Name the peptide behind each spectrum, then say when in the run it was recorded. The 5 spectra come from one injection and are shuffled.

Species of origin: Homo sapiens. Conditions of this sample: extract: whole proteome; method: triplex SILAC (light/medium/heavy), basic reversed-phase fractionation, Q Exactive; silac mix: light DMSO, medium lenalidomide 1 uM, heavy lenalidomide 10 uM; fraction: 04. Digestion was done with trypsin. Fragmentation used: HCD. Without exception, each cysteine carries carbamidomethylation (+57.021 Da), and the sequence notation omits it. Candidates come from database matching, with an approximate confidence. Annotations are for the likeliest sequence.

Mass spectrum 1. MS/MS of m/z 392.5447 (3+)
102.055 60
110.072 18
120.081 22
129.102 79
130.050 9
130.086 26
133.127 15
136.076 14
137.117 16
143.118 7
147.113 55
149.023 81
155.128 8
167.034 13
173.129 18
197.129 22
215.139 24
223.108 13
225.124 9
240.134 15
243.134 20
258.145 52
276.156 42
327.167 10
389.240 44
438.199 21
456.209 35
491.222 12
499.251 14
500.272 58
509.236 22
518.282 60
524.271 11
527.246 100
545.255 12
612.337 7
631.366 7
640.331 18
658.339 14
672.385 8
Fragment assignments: 147.11 (y_1 +K), 276.16 (y_2 +E), 389.24 (y_3 +I), 518.28 (y_4 +E), 631.37 (y_5 +L), 545.26 (b_5), 658.34 (b_6 +L), 129.10 (y_1-H2O), 130.09 (y_1-NH3), 258.15 (y_2-H2O), 500.27 (y_4-H2O), 327.17 (b_3-H2O), 456.21 (b_4-H2O), 527.25 (b_5-H2O), 640.33 (b_6-H2O), 102.06 (a_1), 215.14 (internal LE-CO), 225.12 (internal LE-H2O), 243.13 (internal LE)
Assignment: ESKEALEIEK (99%)
RT: 24.4 min

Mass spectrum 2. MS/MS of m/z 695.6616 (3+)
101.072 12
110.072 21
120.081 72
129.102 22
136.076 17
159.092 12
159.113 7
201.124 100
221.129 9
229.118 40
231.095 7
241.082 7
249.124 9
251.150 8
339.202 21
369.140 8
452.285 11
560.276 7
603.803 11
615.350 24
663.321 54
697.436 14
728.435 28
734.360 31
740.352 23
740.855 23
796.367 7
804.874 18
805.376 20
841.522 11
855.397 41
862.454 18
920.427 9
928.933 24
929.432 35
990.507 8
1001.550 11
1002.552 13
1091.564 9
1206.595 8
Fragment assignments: 663.32 (y_5), 734.36 (y_6 +A), 862.45 (y_7 +K), 990.51 (y_8 +Q), 1091.56 (y_9 +T), 1206.60 (y_10 +D), 603.80 (y_10 2+), 740.35 (y_12 2+ +SW), 804.87 (y_13 2+ +E), 855.40 (y_14 2+ +T), 928.93 (y_15 2+ +F), 229.12 (b_2 +DL), 796.37 (y_13-NH3 2+), 920.43 (y_15-NH3 2+), 201.12 (a_2), 221.13 (internal FT-CO), 249.12 (internal FT), 101.07 (imm(Q)), 120.08 (imm(F)), 136.08 (imm(Y)), 159.09 (imm(W)), 740.86 (y_12 2+ isotope), 805.38 (y_13 2+ isotope), 929.43 (y_15 2+ isotope)
Assignment: DLFTESWDTQKAPNNYR (99%)
RT: 60.4 min

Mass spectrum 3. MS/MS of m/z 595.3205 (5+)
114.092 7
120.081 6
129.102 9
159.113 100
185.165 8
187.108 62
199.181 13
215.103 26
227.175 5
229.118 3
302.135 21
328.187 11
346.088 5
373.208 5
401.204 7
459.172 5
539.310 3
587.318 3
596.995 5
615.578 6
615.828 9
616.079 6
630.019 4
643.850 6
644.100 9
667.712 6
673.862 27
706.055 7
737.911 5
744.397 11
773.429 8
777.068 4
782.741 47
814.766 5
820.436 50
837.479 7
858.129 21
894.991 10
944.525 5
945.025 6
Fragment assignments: 539.31 (y_9 2+), 673.86 (y_12 2+ +PGD), 737.91 (y_13 2+ +K), 773.43 (y_14 2+ +A), 837.48 (y_15 2+ +K), 894.99 (y_16 2+ +D), 597.00 (y_16 3+), 944.53 (y_17 2+ +V), 630.02 (y_17 3+), 667.71 (y_18 3+ +L), 706.06 (y_19 3+ +D), 744.40 (y_20 3+ +D), 782.74 (y_21 3+ +D), 820.44 (y_22 3+ +L), 858.13 (y_23 3+ +I), 187.11 (b_2 +SV), 302.14 (b_3 +D), 401.20 (b_4 +V), 159.11 (a_2), 373.21 (a_4), 199.18 (internal IL-CO), 215.10 (internal VD), 227.18 (internal IL), 229.12 (internal LD), 328.19 (internal DVI), 346.09 (internal DDD), 459.17 (internal LDDD), 945.03 (y_17 2+ isotope)
Assignment: SVDVILDDDLVDKAKPGDRVQVVGTYR (99%)
RT: 65.2 min

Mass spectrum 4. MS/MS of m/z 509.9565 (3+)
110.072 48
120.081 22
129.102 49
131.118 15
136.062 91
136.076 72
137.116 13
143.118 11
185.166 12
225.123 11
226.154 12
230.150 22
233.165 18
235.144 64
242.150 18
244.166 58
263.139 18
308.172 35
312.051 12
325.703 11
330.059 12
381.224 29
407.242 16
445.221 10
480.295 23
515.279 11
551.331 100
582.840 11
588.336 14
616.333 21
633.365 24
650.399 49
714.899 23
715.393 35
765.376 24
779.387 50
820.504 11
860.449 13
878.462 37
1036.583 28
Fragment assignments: 244.17 (y_2 +PK), 381.22 (y_3 +H), 480.30 (y_4 +V), 551.33 (y_5 +A), 650.40 (y_6 +V), 325.70 (y_6 2+), 820.50 (y_8 +GL), 1036.58 (y_10 +TD), 582.84 (y_11 2+ +K), 633.37 (y_12 2+ +T), 714.90 (y_13 2+ +Y), 263.14 (b_2 +VY), 765.38 (b_7), 878.46 (b_8 +L), 129.10 (y_1-H2O), 226.15 (y_2-H2O), 860.45 (b_8-H2O), 235.14 (a_2), 230.15 (internal TK), 308.17 (internal AVH), 407.24 (internal VAVH), 110.07 (imm(H)), 136.08 (imm(Y))
Assignment: VYTKTDGLVAVHPK (99%)
RT: 30.4 min

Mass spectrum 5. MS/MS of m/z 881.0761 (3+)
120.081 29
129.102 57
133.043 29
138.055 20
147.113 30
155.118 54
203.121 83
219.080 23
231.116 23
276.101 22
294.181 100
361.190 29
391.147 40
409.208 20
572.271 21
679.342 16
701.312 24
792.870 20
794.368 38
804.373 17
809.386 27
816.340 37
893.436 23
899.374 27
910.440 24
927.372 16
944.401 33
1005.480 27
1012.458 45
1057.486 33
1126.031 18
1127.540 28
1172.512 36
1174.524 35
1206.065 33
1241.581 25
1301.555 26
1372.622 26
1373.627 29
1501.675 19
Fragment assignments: 147.11 (y_1 +K), 294.18 (y_2 +F), 409.21 (y_3 +D), 572.27 (y_4 +Y), 701.31 (y_5 +E), 816.34 (y_6 +D), 944.40 (y_7 +Q), 1057.49 (y_8 +L), 1172.51 (y_9 +D), 1301.56 (y_10 +E), 1501.68 (y_12 +SL), 1206.07 (y_19 2+), 804.37 (y_19 3+), 231.12 (b_2 +VM), 391.15 (b_3 +C), 899.37 (b_7), 1012.46 (b_8 +I), 792.87 (b_13 2+), 1174.52 (b_19 2+), 129.10 (y_1-H2O), 927.37 (y_7-NH3), 203.12 (a_2), 120.08 (imm(F)), 133.04 (imm(C(cam)))
Assignment: VMCIEHEIKSLEDLQDEYDFK (99%)
RT: 80.9 min